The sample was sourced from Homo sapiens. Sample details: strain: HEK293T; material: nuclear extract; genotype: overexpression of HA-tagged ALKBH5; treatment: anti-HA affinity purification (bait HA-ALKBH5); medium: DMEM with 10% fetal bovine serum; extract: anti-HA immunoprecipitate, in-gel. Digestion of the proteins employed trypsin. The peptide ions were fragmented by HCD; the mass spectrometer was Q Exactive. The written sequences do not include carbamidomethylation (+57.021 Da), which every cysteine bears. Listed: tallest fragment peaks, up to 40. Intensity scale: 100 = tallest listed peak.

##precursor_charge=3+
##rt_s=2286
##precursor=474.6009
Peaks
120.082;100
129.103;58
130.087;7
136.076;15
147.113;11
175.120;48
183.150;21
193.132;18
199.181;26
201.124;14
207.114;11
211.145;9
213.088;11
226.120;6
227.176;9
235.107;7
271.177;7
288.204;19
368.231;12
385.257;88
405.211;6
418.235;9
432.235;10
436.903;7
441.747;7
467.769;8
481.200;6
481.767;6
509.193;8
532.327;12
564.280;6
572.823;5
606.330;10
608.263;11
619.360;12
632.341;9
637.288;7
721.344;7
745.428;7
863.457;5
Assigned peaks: 147.113: y1, 405.211: y4, 632.341: y6, 745.428: y7, 441.747: y8 2+, 606.330: y11 2+, 436.903: y12 3+, 211.145: b2, 129.103: y1-H2O, 130.087: y1-NH3, 193.132: b2-H2O, 183.150: a2
Peptide matches:
  LPN[Deamidated]LTHLNLSGNK (0.90)
Mods: deamidation on N3 | Theoretical neutral mass: 1420.7674 Da | Error: +9.4 ppm | Explained intensity: 26% | Bonds covered: 7 of 12 | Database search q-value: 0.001 | Source protein: Acidic leucine-rich nuclear phosphoprotein 32 family member B (ANP32B, Q92688) | Taxon: Homo sapiens